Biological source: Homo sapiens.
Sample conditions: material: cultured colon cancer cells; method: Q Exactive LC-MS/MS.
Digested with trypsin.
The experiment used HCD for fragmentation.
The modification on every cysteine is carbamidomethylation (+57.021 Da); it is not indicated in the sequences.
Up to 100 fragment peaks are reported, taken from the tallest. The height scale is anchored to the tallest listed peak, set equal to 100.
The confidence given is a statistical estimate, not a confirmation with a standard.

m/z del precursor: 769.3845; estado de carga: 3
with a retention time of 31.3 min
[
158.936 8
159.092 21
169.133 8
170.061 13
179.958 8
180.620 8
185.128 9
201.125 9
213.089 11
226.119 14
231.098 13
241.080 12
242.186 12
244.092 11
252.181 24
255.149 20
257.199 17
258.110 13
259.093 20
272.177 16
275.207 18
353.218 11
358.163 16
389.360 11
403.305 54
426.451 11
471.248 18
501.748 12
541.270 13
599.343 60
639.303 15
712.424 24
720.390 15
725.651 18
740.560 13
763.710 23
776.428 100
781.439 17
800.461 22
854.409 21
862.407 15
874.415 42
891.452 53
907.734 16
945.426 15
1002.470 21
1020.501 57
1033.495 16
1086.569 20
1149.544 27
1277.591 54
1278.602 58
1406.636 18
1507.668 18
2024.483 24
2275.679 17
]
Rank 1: KLEEVLSTEGAEEN[Deamidated]GNSDKKK [0.95]
Molecular formula: C95H160N26O40
Theoretical neutral mass: 2305.1285 Da
Share of listed intensity explained: 70%
Protein: Protein phosphatase 1G (PPM1G, O15355)
Position in protein: 521-541
Species: Homo sapiens
Stretches of unproven order: K1-L2, E3-V5, G15-D18
Marked peaks:
776.428  y(7)
599.343  b(5)
1278.602  y(12) isotope
1020.501  y(9)
1277.591  y(12)
403.305  y(3)
891.452  y(8)
874.415  y(8)-NH3
1149.544  y(10)
712.424  b(6)
763.710  prec-NH3+++
854.409  y(16)++
1002.470  y(9)-H2O
1086.569  b(10)
259.093  internal-EE
1406.636  y(13)
1507.668  y(14)
275.207  y(2)
471.248  internal-LEEV
257.199  y(2)-H2O
781.439  b(7)-H2O
358.163  internal-EEV
639.303  y(12)++
258.110  internal-EGA
231.098  internal-TE
501.748  y(9)-H2O++
241.080  internal-EE-H2O
242.186  b(2)
353.218  b(3)-H2O
213.089  internal-TE-H2O
201.125  internal-LS